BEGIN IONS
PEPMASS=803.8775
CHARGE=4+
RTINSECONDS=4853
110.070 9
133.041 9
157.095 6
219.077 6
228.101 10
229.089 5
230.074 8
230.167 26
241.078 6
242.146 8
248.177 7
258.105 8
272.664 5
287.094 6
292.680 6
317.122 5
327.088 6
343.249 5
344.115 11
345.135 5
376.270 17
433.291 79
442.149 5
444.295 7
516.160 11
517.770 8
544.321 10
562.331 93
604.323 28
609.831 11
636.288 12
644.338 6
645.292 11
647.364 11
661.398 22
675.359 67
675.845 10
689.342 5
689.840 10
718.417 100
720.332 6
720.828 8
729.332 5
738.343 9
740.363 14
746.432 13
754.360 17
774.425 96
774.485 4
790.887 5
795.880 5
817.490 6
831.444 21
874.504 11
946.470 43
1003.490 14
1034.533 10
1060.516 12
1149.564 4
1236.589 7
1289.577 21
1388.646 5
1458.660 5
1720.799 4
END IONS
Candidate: [+229.1629]-LTC[+57.0215]AVGDGGNDVSMIQESDC[+57.0215]GVGVEGK[+229.1629], 0.99
PTMs: a TMT 6/10/11-plex tag on the N-terminus, carbamidomethylation on C3, carbamidomethylation on C20 and a TMT 6/10/11-plex tag on K27
Chemical formula: C125[13C]8H220N34[15N]2O49S3
Matched intensity: 81%
Bonds covered: 21 of 26
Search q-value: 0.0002
Protein: Probable phospholipid-transporting ATPase IIA (Atp9a, O70228)
Protein positions: 779-805
Neutral mass: 3211.481 Da
Stretches of unproven order: N10-D11, S13-E17
Ion assignments: imm C(cam) = 133.041; int VG = 157.095; int SM = 219.077; int GGN = 229.089; int ND = 230.074; intact tag = 230.167; int IQ = 242.146; int QE = 258.105; y3-H2O++ = 272.664; int GND = 287.094; int C[+57.0215]GV = 317.122; b1 = 343.249; int DGGN = 344.115; int QES = 345.135; y1 = 376.270; y2 = 433.291; b2 = 444.295; y8++ = 517.770; y3-H2O = 544.321; y3 = 562.331; b3 = 604.323; a4 = 647.364; y4 = 661.398; b4 = 675.359; y5 = 718.417; y12-H2O++ = 738.343; a5 = 746.432; b5 = 774.425; y6 = 817.490; b6 = 831.444; y7 = 874.504; b7 = 946.470; b8 = 1003.490; y8 = 1034.533; b9 = 1060.516; y9 = 1149.564; y10 = 1236.589; b11 = 1289.577; b12 = 1388.646; b13-NH3 = 1458.660

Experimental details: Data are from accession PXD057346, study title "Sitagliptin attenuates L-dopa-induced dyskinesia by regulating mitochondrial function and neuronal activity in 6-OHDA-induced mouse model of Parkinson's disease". Sample organism: Mus musculus. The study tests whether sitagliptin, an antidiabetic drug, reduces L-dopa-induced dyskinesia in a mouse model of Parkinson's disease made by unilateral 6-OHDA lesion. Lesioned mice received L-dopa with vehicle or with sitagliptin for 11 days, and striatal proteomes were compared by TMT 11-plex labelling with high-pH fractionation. Sample conditions: run type: fraction series; material: striatum; mixed conditions: vehicle + L-dopa and sitagliptin + L-dopa; fraction: fraction 07. The protease used was trypsin. Instrument: Orbitrap Exploris 240; fragmentation: HCD.